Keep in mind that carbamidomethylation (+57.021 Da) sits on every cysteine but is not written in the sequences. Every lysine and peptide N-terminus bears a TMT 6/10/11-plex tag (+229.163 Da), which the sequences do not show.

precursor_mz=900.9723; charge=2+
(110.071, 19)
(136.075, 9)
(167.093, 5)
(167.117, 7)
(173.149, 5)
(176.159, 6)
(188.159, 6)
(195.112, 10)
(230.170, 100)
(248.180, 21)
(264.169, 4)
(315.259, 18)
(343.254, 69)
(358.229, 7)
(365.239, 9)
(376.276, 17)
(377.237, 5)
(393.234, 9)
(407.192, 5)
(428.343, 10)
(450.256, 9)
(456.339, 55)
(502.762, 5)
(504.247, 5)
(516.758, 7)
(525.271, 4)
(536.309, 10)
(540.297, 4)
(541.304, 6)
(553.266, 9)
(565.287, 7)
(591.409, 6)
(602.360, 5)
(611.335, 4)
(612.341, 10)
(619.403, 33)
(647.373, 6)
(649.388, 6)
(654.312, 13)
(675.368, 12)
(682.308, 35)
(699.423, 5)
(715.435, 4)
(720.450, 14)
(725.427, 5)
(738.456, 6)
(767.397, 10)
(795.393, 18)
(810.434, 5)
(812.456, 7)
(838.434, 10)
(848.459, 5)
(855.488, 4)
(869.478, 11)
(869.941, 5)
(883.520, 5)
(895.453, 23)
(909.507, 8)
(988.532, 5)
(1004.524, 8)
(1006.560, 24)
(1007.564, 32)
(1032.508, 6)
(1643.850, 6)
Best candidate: YCELPPYLCK (99%)
Chemical formula: C77[13C]8H131N15[15N]2O21S2
Precursor error: -3.1 ppm
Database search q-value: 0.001
Fragment ions: 136.08 immonium Y, 230.17 cleaved tag, 365.24 a1, 376.28 y1, 393.23 b1, 525.27 a2, 536.31 y2, 553.27 b2, 649.39 y3, 654.31 a3, 682.31 b3, 767.40 a4, 795.39 b4, 812.46 y4, 909.51 y5, 1006.56 y6

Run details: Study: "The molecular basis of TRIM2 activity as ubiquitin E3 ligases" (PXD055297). Organisms in this study: Homo sapiens and Mus musculus. Digestion was done with trypsin. Spectra were acquired by HCD fragmentation.